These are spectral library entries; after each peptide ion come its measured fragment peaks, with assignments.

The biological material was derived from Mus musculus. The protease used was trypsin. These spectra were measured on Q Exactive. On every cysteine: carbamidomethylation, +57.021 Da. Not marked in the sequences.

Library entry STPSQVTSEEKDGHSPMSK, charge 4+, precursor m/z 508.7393
101.071 (rel. int. 24) immonium Q
102.055 (rel. int. 24) immonium E
103.040 (rel. int. 14)
104.071 (rel. int. 13)
110.072 (rel. int. 24) immonium H
116.071 (rel. int. 92)
120.081 (rel. int. 23)
127.087 (rel. int. 14)
129.066 (rel. int. 15)
129.102 (rel. int. 77) y1-H2O+
130.086 (rel. int. 27) y1-NH3+
131.071 (rel. int. 20)
131.082 (rel. int. 41)
133.086 (rel. int. 53)
136.076 (rel. int. 15)
143.081 (rel. int. 57)
147.113 (rel. int. 41) y1+
157.097 (rel. int. 27)
159.076 (rel. int. 48)
161.092 (rel. int. 64) a2+
173.092 (rel. int. 13)
175.096 (rel. int. 25)
175.119 (rel. int. 29)
177.112 (rel. int. 14)
178.053 (rel. int. 18)
185.092 (rel. int. 29)
187.108 (rel. int. 100)
189.087 (rel. int. 56) b2+
201.124 (rel. int. 16)
210.025 (rel. int. 36)
215.103 (rel. int. 18)
216.098 (rel. int. 33)
234.144 (rel. int. 24) y2+
242.150 (rel. int. 19)
259.116 (rel. int. 14)
264.073 (rel. int. 15)
283.176 (rel. int. 15)
295.140 (rel. int. 22) int(PSQ-H2O)
304.161 (rel. int. 34)
313.150 (rel. int. 25) int(PSQ)
322.162 (rel. int. 15)
370.688 (rel. int. 79)
405.132 (rel. int. 36)
407.193 (rel. int. 21)
431.236 (rel. int. 16)
434.202 (rel. int. 14)
449.203 (rel. int. 74)
462.239 (rel. int. 37) y4+
491.228 (rel. int. 25)
549.270 (rel. int. 20) y5+
558.261 (rel. int. 16) y10++
615.291 (rel. int. 18) y17+++
622.312 (rel. int. 16)
643.318 (rel. int. 67)
666.301 (rel. int. 20) y12++
686.324 (rel. int. 15) y6+
716.824 (rel. int. 25) y13++
729.348 (rel. int. 14)
737.350 (rel. int. 17)
740.370 (rel. int. 40)
766.358 (rel. int. 18) y14++
777.403 (rel. int. 18)
801.342 (rel. int. 35)
858.381 (rel. int. 16) y8+
Estimated probability: 99%